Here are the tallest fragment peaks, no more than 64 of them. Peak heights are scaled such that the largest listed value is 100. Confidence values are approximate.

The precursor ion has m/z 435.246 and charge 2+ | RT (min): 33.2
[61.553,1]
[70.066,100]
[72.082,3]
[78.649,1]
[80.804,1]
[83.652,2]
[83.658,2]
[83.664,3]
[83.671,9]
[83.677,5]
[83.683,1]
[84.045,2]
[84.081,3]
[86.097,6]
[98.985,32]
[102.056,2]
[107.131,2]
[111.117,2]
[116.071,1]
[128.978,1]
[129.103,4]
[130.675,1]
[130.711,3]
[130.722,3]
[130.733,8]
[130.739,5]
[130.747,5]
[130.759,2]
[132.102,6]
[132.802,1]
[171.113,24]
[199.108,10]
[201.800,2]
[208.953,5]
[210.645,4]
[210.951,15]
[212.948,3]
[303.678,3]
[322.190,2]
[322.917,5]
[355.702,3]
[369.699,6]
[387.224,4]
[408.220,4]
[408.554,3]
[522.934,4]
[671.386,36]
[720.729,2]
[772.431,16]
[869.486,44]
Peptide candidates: {"PTGARPSAL": "90%"}
Chemical formula: C37H64N12O12 | Intensity explained: 61% | Bonds covered: 4 of 8 | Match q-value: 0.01 | Measured neutral mass: 868.477 Da
Fragment ions:
70.07  immonium P
86.10  immonium L/I
132.10  y1
171.11  a2
199.11  b2
369.70  b8++
387.22  y4
671.39  y7
772.43  y8
869.49  prec

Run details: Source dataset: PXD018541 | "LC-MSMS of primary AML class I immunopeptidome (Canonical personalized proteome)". This sample is of Homo sapiens origin. Conditions of this sample: material: xenograft tumor from NSG mouse; clinical group: acute myeloid leukemia; extract: MHC class I peptides. The peptides under study were measured in the absence of a protease digestion step. Data were collected on Q Exactive HF.